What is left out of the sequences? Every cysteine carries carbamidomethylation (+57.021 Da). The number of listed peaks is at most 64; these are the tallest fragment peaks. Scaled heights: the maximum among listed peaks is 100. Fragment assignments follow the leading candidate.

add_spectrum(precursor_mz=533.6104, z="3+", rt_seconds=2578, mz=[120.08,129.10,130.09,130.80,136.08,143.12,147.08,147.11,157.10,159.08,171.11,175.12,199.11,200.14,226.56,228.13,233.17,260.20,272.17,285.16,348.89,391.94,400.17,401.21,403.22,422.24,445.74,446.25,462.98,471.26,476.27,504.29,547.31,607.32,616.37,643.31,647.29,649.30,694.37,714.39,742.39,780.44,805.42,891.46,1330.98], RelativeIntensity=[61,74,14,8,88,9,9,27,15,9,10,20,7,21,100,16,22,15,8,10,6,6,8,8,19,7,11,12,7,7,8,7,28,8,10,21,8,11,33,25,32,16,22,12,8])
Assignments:
120.08 → F immonium
129.10 → y1-H2O
130.09 → y1-NH3
136.08 → Y immonium
147.08 → a2
147.11 → y1
228.13 → GAV internal
260.20 → y2
476.27 → y4
547.31 → y5
643.31 → b7
714.39 → a8
742.39 → b8
Putative peptide: SSSRPGAVYFASELK
How sure: 0.99
Modified residues: none; Molecular formula: C71H111N19O23; Theoretical neutral mass: 1597.8100 Da; Precursor error: -0.4 ppm; Intensity explained: 47%; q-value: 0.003; Protein match: asparagine synthase (glutamine-hydrolyzing) (FOMPIDRAFT_1154940, S8FYJ7); Residues whose order the peaks leave open: S1-A7, Y9-F10, S12-E13

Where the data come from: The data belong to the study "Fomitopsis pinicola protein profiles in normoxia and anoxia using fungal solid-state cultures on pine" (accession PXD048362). Sample from Fomitopsis pinicola. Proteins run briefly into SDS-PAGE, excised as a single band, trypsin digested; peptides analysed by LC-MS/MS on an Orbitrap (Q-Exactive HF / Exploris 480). The proteins had been digested by trypsin. Measured on Orbitrap Exploris 480.